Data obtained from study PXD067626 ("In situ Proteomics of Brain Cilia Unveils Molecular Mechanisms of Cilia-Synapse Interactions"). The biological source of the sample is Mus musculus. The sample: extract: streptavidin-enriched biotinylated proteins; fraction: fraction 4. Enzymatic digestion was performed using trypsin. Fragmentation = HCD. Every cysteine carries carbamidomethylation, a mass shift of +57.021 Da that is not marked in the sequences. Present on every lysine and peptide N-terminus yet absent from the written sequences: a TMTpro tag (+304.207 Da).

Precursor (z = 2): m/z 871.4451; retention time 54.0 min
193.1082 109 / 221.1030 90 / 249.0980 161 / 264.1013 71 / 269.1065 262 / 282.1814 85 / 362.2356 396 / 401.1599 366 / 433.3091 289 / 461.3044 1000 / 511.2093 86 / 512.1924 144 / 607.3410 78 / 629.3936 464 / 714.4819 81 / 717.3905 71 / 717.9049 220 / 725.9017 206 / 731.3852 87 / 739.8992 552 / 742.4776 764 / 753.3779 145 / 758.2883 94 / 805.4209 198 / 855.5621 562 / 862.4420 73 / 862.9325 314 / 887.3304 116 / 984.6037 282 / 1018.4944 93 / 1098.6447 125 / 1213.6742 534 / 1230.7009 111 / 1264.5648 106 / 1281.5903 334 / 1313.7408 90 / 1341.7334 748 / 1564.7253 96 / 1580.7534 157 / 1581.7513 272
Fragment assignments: y2+ 264.10, internal-HM 269.11, internal-PAL 282.18, b1+ 362.24, y3+ 401.16, a2+ 433.31, b2+ 461.30, y4-H2O+ 511.21, y4-NH3+ 512.19, b4+ 629.39, a5+ 714.48, b11-NH3++ 731.39, b11++ 739.90, b5+ 742.48, y6+ 758.29, b12++ 805.42, b6+ 855.56, precursor-H2O++ 862.44, precursor-NH3++ 862.93, y7+ 887.33, b7+ 984.60, b8+ 1098.64, b9+ 1213.67, y11-NH3+ 1264.56, y11+ 1281.59, a10+ 1313.74, b10+ 1341.73
Peptide: GVPALIENDQHMN - secure
PTMs: only the fixed ones
Calculated mass: 1740.8790 Da
Error: -1.9 ppm
Explained intensity: 82%
Cleavages seen: 11 of 12
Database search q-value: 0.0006
From protein: Glycogen debranching enzyme (Agl, F8VPN4)
Location: 270-282
Observed mass: 1740.876 Da
Order not shown by the fragments: P3-A4